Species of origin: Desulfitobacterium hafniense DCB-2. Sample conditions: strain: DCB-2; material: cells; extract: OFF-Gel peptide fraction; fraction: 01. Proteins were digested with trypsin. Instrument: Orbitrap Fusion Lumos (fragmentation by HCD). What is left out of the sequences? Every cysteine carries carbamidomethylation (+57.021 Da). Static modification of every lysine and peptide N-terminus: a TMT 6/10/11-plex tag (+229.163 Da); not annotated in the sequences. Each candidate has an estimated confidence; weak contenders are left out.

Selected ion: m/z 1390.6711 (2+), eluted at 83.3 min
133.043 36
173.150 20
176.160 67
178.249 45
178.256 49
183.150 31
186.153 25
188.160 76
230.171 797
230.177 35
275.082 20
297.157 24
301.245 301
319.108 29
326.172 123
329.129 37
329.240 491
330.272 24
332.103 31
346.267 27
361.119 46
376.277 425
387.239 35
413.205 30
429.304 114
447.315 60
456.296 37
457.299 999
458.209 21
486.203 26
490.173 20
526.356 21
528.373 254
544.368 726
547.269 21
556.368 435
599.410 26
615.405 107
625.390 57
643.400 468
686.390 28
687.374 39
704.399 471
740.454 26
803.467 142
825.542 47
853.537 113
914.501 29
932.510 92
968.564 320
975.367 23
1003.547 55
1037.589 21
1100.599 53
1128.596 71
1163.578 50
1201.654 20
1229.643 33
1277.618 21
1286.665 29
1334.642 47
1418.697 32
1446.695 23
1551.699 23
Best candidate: VQVSPLDCTGCGNCAEVCPAK [high, 99%]
Formula: C108[13C]8H192N30[15N]2O38S4 | Error: +3.9 ppm | Explained intensity: 92% | Bonds covered: 20 of 20 | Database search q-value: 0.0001 | Protein's organism: Desulfitobacterium hafniense | Observed mass: 2779.328 Da | Order not shown by the fragments: none
Fragment matches: 376.28 = y1, 447.32 = y2, 544.37 = y3, 704.40 = y4, 803.47 = y5, 932.51 = y6, 1003.55 = y7, 1163.58 = y8, 1277.62 = y9, 1334.64 = y10, 1551.70 = y12, 329.24 = b1, 457.30 = b2, 556.37 = b3, 643.40 = b4, 740.45 = b5, 853.54 = b6, 968.56 = b7, 1128.60 = b8, 1229.64 = b9, 1286.67 = b10, 1446.70 = b11, 526.36 = y3-H2O, 686.39 = y4-H2O, 687.37 = y4-NH3, 914.50 = y6-H2O, 625.39 = b4-H2O, 301.25 = a1, 429.30 = a2, 528.37 = a3, 615.41 = a4, 825.54 = a6, 1100.60 = a8, 1201.65 = a9, 1418.70 = a11, 275.08 = int. NC, 319.11 = int. CTG, 326.17 = int. PLD, 329.13 = int. CPA, 332.10 = int. CGN, 361.12 = int. CAE, 413.21 = int. SPLD, 486.20 = int. PLDC, 133.04 = C(cam) immonium, 230.17 = tag ion